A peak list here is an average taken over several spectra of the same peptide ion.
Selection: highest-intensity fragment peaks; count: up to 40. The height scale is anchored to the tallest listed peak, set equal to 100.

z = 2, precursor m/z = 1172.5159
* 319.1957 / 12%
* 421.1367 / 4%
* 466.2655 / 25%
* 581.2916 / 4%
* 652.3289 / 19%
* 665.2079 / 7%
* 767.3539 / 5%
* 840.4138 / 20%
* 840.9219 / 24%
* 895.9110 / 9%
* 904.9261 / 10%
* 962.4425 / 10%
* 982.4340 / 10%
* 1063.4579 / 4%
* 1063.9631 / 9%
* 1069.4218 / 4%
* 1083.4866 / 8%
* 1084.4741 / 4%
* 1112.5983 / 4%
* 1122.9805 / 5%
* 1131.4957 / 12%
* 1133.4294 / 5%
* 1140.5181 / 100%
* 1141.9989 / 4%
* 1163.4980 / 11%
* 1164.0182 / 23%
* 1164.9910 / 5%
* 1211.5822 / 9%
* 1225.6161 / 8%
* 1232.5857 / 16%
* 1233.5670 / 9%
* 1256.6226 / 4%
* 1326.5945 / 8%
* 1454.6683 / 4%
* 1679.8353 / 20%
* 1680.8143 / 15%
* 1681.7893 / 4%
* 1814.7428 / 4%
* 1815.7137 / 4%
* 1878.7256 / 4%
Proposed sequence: AM[Oxidation]SDDEPKQDKTSQDADFTAK - 0.99
Elemental formula: C95H150N26O41S
Share of listed intensity explained: 83%
Identified fragments:
- 319.1957: y3+
- 421.1367: b4+
- 466.2655: y4+
- 581.2916: y5+
- 652.3289: y6+
- 665.2079: b6+
- 767.3539: y7+
- 840.4138: y15++
- 840.9219: y15++ M+1
- 895.9110: y16-H2O++
- 904.9261: y16++
- 962.4425: y17++
- 982.4340: y9+
- 1063.4579: y19++
- 1063.9631: b19++
- 1083.4866: y10+
- 1084.4741: y10+ M+1
- 1133.4294: b10+
- 1140.5181: parent-CH4SO++
- 1163.4980: parent-H2O++
- 1164.0182: parent-NH3++
- 1211.5822: y11+
- 1326.5945: y12+
- 1454.6683: y13+
- 1679.8353: y15+
- 1680.8143: y15+ M+1
- 1814.7428: b17-CH4SO+
- 1878.7256: b17+

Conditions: Sampled organism(s): Escherichia coli. The data were collected using HCD fragmentation.